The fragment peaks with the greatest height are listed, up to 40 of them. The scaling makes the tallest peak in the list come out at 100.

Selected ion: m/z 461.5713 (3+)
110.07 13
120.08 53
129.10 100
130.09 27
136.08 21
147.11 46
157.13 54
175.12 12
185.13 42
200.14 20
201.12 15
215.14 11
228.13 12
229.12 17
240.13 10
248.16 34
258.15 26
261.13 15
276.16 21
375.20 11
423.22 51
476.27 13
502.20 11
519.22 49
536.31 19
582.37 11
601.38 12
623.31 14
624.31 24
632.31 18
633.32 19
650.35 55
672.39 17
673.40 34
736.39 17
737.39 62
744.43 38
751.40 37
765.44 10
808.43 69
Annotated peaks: 120.08 -> immonium F | 129.10 -> y1-H2O | 130.09 -> y1-NH3 | 147.11 -> y1 | 258.15 -> y2-H2O | 276.16 -> y2 | 375.20 -> internal NLF | 423.22 -> y3 | 502.20 -> b4-NH3 | 519.22 -> b4 | 536.31 -> y4 | 632.31 -> b5 | 633.32 -> y5-NH3 | 650.35 -> y5 | 751.40 -> y6
Suggested sequence: M(ox)KENLTNLFEK
Confidence: confident
Modifications: oxidation on M1
Calculated monoisotopic mass: 1381.6912 Da
Precursor error: +0.7 ppm
Matched intensity: 48%
Backbone bonds with an ion: 7 of 10
Precursor neutral mass: 1381.692 Da
Order not shown by the fragments: M1-N4

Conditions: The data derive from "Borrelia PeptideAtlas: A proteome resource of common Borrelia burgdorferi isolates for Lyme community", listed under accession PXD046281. Source organism: Borreliella burgdorferi. Sample conditions: run type: fraction series; strain: B31-5A4; extract: total proteome, high pH reversed-phase fractionation; fraction: fraction 4.